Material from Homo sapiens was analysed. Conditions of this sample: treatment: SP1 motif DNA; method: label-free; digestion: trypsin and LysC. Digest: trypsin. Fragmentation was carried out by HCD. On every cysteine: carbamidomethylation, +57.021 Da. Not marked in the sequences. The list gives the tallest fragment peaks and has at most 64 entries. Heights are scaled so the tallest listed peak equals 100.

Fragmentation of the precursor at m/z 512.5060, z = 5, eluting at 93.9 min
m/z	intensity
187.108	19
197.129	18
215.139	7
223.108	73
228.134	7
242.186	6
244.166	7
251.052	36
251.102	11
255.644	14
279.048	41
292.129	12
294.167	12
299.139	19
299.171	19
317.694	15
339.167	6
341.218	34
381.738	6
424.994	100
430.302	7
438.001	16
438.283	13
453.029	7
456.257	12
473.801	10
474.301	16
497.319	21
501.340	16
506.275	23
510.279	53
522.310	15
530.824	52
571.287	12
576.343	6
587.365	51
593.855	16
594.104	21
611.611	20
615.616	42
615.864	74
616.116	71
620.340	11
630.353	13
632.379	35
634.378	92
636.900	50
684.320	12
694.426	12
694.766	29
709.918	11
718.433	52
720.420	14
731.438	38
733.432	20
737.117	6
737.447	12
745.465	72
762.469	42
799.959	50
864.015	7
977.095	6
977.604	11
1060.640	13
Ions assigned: {"y2 +PK": 244.166, "y3 +P": 341.218, "y4 +R": 497.319, "y5 +H": 634.378, "y5^2+": 317.694, "y6 +K": 762.469, "y6^2+": 381.738, "y7^2+ +L": 438.283, "y8^2+ +A": 473.801, "y9 +N": 1060.640, "y9^2+": 530.824, "y10^2+ +L": 587.365, "y11^2+ +V": 636.900, "y12^2+ +Y": 718.433, "y13^2+ +Y": 799.959, "y14^2+ +K": 864.015, "y14^3+": 576.343, "y16^2+ +LL": 977.095, "y17^3+ +K": 694.426, "y18^3+ +Q": 737.117, "b2 +VS": 187.108, "y9-NH3^2+": 522.310, "y12-NH3^2+": 709.918, "int. LNA": 299.171, "y17^3+ isotope": 694.766, "y18^3+ isotope": 737.447, "y16^2+ isotope": 977.604}
Call: VSYQKLLKYYVLNALKHRPPK (confidence 99%)
Mods: none | Elemental formula: C122H196N32O28 | Theoretical neutral mass: 2557.4897 Da | Precursor error: +1.5 ppm | Bonds covered: 17 of 20 | From protein: Pre-mRNA-processing-splicing factor 8 (PRPF8, Q6P2Q9) | Protein positions: 445-465 | Measured neutral mass: 2557.494 Da